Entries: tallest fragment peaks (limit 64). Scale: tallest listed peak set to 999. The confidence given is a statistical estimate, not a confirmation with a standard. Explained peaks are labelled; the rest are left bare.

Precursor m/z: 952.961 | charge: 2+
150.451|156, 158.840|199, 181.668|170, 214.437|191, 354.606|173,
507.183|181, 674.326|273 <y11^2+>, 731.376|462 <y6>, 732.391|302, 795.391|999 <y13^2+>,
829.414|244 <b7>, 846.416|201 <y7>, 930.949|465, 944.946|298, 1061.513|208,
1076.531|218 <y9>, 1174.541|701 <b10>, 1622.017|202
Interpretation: TVDLERDMVDVTNNQR
Reliability: 90%
Chemical formula: C76H129N25O30S
Monoisotopic mass: 1903.9058 Da
Cleavages seen: 5 of 15
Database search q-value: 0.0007
Organism: Aspergillus brasiliensis

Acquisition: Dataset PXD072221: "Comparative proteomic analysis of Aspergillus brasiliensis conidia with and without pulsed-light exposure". Sample origin: Aspergillus brasiliensis CBS 101740. Recorded for this sample: strain: CBS 101740; material: conidia; treatment: pulsed light; dose: 1.24 J/cm2. Proteolysis: trypsin. Acquired on Q Exactive HF.